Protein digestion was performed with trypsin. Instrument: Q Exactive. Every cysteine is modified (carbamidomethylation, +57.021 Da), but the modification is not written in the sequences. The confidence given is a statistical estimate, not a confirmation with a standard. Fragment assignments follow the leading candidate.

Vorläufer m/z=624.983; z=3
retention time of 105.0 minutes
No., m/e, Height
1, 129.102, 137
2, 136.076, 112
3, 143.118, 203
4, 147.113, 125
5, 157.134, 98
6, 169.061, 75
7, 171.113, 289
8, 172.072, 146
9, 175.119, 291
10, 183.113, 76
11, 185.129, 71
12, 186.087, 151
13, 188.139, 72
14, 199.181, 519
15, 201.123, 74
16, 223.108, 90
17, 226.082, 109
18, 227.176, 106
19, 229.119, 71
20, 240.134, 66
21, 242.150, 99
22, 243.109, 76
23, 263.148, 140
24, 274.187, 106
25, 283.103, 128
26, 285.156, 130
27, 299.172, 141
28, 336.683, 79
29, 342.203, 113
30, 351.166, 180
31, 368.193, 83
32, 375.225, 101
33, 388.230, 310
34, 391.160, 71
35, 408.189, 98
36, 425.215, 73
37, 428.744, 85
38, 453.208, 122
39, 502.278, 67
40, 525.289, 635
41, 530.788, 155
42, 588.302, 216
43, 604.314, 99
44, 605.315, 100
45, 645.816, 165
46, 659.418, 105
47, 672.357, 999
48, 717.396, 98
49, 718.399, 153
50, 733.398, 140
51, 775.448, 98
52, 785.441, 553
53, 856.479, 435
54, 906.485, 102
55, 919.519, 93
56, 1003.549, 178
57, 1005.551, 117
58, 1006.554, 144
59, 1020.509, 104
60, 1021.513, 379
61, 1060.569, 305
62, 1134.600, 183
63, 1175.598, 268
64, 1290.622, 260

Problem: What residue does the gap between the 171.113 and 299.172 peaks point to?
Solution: It works out to 128.059, which fits glutamine (Q) (residue mass 128.059).

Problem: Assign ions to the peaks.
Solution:
| m/z | ion |
|---|---|
| 175.119 | y1+ +R |
| 274.187 | y2+ +V |
| 388.230 | y3+ +N |
| 525.289 | y4+ +H |
| 263.148 | y4++ |
| 672.357 | y5+ +F |
| 336.683 | y5++ |
| 785.441 | y6+ +L |
| 856.479 | y7+ +A |
| 428.744 | y7++ |
| 1003.549 | y8+ +F |
| 502.278 | y8++ |
| 1060.569 | y9+ +G |
| 530.788 | y9++ |
| 1175.598 | y10+ +N(+0.98) |
| 588.302 | y10++ |
| 1290.622 | y11+ +D |
| 645.816 | y11++ |
| 171.113 | b2+ +LG |
| 299.172 | b3+ +Q |
| 453.208 | b5-NH3+ |
| 143.118 | a2+ |
| 157.134 | int AL-CO |
| 172.072 | int NG |
| 185.129 | int AL |
| 186.087 | int GQ |
| 201.123 | int LD-CO |
| 229.119 | int LD |
| 243.109 | int QN |
| 285.156 | int NGL |
| 391.160 | int N(+0.98)GFA |

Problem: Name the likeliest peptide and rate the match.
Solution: LGQNGLDN(+0.98)GFALFHNVR (99%)

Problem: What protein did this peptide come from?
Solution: Acyl-coenzyme A oxidase (A0A8C4GXS4), residues 311 to 327 (other genes whose proteins hold it: 9).

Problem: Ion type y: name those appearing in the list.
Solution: y1, y2, y3, y4, y5, y6, y7, y8, y9, y10 and y11.